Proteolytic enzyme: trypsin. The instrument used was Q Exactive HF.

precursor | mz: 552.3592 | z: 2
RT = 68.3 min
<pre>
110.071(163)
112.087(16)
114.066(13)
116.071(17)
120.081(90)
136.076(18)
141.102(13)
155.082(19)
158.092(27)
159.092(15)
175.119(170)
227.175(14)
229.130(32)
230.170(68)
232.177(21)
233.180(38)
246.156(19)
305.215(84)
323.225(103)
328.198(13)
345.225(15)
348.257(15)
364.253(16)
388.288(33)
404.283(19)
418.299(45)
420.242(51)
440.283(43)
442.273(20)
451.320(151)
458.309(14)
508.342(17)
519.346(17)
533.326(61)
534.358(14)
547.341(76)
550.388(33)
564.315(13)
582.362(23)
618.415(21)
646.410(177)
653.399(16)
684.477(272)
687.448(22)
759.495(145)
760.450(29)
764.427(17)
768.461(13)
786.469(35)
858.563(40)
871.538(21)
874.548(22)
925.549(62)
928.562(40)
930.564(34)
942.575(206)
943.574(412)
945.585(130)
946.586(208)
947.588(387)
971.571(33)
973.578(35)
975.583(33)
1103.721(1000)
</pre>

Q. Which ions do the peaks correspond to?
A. y1+ at 175.119 | y2+ at 246.156 | y3+ at 345.225 | y4+ at 458.309 | y6+ at 684.477 | b1+ at 420.242 | b2+ at 533.326 | b3+ at 646.410 | b4+ at 759.495 | b5+ at 858.563 | y1-NH3+ at 158.092 | y2-NH3+ at 229.130 | y3-NH3+ at 328.198 | a3+ at 618.415 | immonium R-NH3 at 112.087 | cleaved tag at 305.215

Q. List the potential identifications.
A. {"[+304.2071]-DLLLVAR": "confident"}

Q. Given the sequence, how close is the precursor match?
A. The calculated value is m/z 552.3590, and the resulting error is +0.3 ppm.

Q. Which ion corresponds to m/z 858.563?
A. The ion observed at m/z 858.563 is b5+. It represents the first 5 residues (DLLLV), charge 1+.

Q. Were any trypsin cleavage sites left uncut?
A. None present.